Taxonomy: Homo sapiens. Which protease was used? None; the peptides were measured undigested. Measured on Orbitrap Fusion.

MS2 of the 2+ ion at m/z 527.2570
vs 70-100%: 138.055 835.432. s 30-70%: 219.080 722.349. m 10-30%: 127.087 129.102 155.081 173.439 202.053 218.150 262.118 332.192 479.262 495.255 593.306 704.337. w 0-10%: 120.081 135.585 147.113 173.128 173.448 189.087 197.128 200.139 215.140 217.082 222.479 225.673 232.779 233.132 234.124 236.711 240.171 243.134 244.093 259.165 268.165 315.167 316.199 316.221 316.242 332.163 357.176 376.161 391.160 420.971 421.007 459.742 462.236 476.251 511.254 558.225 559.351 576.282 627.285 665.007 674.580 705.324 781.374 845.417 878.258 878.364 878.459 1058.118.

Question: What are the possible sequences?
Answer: AM(+15.99)IENFNAK
Match probability: 99%
Other contenders: none close

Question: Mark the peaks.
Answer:
| m/z | ion |
|---|---|
| 120.081 | immonium F |
| 129.102 | y_1-H2O |
| 147.113 | y_1 |
| 155.081 | b_2-CH4SO |
| 200.139 | y_2-H2O |
| 215.140 | internal-IE-CO |
| 218.150 | y_2 |
| 219.080 | b_2 |
| 234.124 | internal-NF-CO |
| 243.134 | internal-IE |
| 244.093 | internal-EN |
| 262.118 | internal-NF |
| 268.165 | b_3-CH4SO |
| 315.167 | y_3-NH3 |
| 332.163 | b_3 |
| 332.192 | y_3 |
| 357.176 | internal-IEN |
| 376.161 | internal-NFN |
| 391.160 | internal-ENF |
| 462.236 | y_4-NH3 |
| 479.262 | y_4 |
| 495.255 | precursor-CH4SO^2 |
| 511.254 | b_5-CH4SO |
| 558.225 | b_5-NH3 |
| 576.282 | y_5-NH3 |
| 593.306 | y_5 |
| 704.337 | y_6-H2O |
| 705.324 | y_6-NH3 |
| 722.349 | y_6 |
| 835.432 | y_7 |

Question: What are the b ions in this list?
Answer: b2 and b3.

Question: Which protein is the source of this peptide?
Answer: N-alpha-acetyltransferase 10 (NAA10, P41227), residues 97 to 105; the same sequence is also encoded elsewhere (other genes: 1).

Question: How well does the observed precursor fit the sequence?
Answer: From the calculated m/z, 527.2553, an error of +3.2 ppm follows.